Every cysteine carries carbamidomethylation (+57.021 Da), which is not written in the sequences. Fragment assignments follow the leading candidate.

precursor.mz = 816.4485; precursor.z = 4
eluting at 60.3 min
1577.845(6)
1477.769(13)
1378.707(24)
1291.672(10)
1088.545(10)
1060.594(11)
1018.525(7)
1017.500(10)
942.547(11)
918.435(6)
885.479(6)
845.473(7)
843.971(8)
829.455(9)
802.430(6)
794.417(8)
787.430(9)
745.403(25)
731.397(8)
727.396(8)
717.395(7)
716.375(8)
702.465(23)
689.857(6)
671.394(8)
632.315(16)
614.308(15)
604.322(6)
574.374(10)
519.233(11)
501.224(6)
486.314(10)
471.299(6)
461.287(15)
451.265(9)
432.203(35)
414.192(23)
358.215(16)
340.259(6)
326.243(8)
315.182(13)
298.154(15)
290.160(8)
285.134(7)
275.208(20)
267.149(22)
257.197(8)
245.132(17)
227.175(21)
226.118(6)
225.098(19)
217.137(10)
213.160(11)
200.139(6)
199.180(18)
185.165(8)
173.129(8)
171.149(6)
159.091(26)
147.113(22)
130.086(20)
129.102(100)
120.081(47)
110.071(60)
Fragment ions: 110.07 imm. H, 120.08 imm. F, 129.10 y(1)-H2O, 130.09 y(1)-NH3, 147.11 y(1), 159.09 imm. W, 185.17 int. IV-CO, 199.18 int. LL-CO, 200.14 int. AK, 213.16 int. IV, 217.14 int. ML-CO, 225.10 int. HS, 227.18 int. LL, 245.13 int. ML, 257.20 y(2)-H2O, 267.15 a(2), 275.21 y(2), 285.13 int. FH, 315.18 int. WK, 326.24 int. IIV, 340.26 int. LII, 358.22 int. MLI, 414.19 b(3)-H2O, 432.20 b(3), 451.27 int. HSLL, 461.29 y(3), 471.30 int. MLII, 486.31 int. KMLI, 501.22 b(4)-H2O, 519.23 b(4), 574.37 y(4), 604.32 a(5), 614.31 b(5)-H2O, 632.32 b(5), 689.86 y(12) 2+, 702.47 y(5), 727.40 b(6)-H2O, 745.40 b(6), 787.43 b(14) 2+, 802.43 b(7), 843.97 b(15) 2+, 845.47 y(15) 2+, 1060.59 y(8), 1088.55 b(10), 1291.67 y(11), 1378.71 y(12), 1477.77 y(13)
Peptide candidates:
1) FFHSLLGTNAKMLIIVVSGSSGWDKLWKK (very high)
Mods: none | Chemical formula: C154H240N38O38S | Theoretical neutral mass: 3261.7736 Da | Error: -2.7 ppm | Intensity explained: 85% | Taxon: Homo sapiens | Residues the ladder does not order: F1-H3, T8-A10, K11-I14, G19-S21, G22-D24

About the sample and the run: The material is from Homo sapiens. Protease for the digest: trypsin. Precursor fragmentation: HCD.